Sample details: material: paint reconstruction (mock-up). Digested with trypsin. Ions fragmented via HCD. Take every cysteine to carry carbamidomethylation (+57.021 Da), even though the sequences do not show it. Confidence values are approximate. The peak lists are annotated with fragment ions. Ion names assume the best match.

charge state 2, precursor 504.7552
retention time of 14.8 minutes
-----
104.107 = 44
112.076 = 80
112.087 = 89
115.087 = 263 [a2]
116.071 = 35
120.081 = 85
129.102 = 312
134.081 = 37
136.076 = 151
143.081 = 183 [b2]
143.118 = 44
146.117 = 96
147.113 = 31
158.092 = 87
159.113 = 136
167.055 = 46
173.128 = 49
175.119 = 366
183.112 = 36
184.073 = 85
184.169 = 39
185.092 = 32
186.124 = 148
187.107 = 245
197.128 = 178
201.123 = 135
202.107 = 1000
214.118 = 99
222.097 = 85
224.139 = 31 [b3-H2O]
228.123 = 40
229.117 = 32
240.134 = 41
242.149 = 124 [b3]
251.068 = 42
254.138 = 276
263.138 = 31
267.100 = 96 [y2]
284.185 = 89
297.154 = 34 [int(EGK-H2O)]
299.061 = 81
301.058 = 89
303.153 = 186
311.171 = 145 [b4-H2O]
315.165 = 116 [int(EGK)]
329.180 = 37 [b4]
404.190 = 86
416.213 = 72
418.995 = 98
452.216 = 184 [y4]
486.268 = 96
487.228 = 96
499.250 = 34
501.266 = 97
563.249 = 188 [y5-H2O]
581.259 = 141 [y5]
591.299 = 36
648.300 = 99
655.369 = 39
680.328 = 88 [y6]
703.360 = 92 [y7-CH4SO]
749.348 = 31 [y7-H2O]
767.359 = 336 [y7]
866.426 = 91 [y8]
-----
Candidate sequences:
  AAVSVEGKM(ox)T, secure, 99%
Calculated monoisotopic mass: 1007.4957 Da
Share of listed intensity explained: 29%
Neutral mass: 1007.496 Da
Stretches of unproven order: G7-K8, M9-T10